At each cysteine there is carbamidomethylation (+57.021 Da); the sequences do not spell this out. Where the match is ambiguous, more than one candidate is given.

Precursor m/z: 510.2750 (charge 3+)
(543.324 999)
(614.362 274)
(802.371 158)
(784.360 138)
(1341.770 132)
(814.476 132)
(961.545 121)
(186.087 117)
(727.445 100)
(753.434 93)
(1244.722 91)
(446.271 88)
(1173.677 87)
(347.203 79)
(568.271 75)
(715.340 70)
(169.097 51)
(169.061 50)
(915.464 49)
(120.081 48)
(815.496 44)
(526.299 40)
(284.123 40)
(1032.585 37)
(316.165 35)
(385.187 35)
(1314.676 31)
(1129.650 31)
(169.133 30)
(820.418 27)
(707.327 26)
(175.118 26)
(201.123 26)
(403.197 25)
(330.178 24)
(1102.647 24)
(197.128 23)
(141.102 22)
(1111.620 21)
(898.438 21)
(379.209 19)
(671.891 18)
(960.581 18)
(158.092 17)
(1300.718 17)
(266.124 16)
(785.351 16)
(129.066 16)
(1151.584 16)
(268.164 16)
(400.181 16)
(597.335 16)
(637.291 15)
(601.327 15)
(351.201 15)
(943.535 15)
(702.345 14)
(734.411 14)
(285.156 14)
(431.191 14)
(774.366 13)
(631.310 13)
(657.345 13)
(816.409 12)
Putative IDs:
1. GQVDPAFSLAPVATR | secure
PTMs: none; Formula: C68H109N19O21; Theoretical neutral mass: 1527.8045 Da; Mass error: -0.9 ppm; Backbone bonds with an ion: 12 of 14; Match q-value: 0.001; Organism: Schaalia odontolytica; Measured neutral mass: 1527.803 Da
Peak assignments: y1 (175.118); y3 (347.203); y4 (446.271); y5 (543.324); y6 (614.362); y7 (727.445); y8 (814.476); y9 (961.545); y10 (1032.585); b2 (186.087); b3 (285.156); b4 (400.181); b6 (568.271); b7 (715.340); b8 (802.371); b9 (915.464); y3-NH3 (330.178); y5-NH3 (526.299); y6-NH3 (597.335); y9-H2O (943.535); y11-H2O (1111.620); b2-NH3 (169.061); b8-H2O (784.360); b8-NH3 (785.351); b9-NH3 (898.438); a2 (158.092); int. PA-CO (141.102); int. PA (169.097); int. PV-CO (169.133); int. PV (197.128); int. SL (201.123); int. APV (268.164); int. DPA (284.123); int. PAF (316.165); int. PAFS (403.197); int. DPAF (431.191); immonium F (120.081)

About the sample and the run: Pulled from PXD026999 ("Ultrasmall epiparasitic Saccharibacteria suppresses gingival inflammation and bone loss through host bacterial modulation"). Sampled organism(s): Schaalia odontolytica. For digestion, trypsin was used. The spectra were recorded on Orbitrap Fusion.